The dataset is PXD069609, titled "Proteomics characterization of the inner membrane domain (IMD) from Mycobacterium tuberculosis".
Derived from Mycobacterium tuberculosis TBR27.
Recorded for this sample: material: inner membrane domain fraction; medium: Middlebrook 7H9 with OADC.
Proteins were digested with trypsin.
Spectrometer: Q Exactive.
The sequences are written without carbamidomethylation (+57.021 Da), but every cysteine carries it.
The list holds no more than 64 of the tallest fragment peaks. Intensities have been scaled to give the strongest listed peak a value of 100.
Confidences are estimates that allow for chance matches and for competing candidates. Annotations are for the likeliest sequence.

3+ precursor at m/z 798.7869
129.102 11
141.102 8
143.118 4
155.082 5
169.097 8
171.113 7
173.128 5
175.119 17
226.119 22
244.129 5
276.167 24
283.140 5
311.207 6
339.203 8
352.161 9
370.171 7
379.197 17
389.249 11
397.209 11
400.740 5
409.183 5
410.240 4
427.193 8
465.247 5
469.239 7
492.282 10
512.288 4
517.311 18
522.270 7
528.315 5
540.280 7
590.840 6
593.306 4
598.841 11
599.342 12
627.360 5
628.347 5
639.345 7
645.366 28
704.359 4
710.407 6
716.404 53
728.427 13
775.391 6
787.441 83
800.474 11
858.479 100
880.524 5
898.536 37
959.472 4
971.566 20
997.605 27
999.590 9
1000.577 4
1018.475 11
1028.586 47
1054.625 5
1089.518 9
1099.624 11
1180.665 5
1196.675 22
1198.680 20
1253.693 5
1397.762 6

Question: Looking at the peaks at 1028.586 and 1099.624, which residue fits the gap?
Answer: The gap comes to 71.038. The residue that fits is alanine (A), residue mass 71.037.

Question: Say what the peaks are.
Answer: 141.10 -> internal PA-CO; 143.12 -> internal VA-CO; 155.08 -> internal GP; 169.10 -> internal PA; 171.11 -> internal VA; 175.12 -> y1; 226.12 -> internal GPA; 244.13 -> internal VGS; 276.17 -> y2; 283.14 -> internal GPAG; 339.20 -> internal PAGL; 389.25 -> y3; 410.24 -> internal PAGLA; 517.31 -> y4; 528.32 -> b5; 590.84 -> b13-H2O^2; 598.84 -> y12^2; 599.34 -> y12^2 iso1; 628.35 -> y5-NH3; 645.37 -> y5; 716.40 -> y6; 728.43 -> b7; 787.44 -> y7; 858.48 -> y8; 880.52 -> b9-H2O; 898.54 -> b9; 971.57 -> y9; 997.61 -> b10; 1028.59 -> y10; 1054.63 -> b11; 1099.62 -> y11; 1180.67 -> b13-H2O; 1196.68 -> y12; 1198.68 -> b13; 1253.69 -> y13; 1397.76 -> y15

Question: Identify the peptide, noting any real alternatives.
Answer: KLTGQTVAVVGSGPAGLAAAQQLTR
P(correct): 0.99

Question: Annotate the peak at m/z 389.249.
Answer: mz=389.249; ion=y3; description=the last 3 residues (LTR), charge 1+

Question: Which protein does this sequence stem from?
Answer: Glutamate synthase [NADPH] small chain (gltD, P9WN19), residues 141 to 165.

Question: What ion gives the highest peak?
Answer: That's y8 at m/z 858.479, in other words the last 8 residues (AAAQQLTR), charge 1+.

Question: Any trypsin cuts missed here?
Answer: Cleavage did not occur after K1; the total is 1.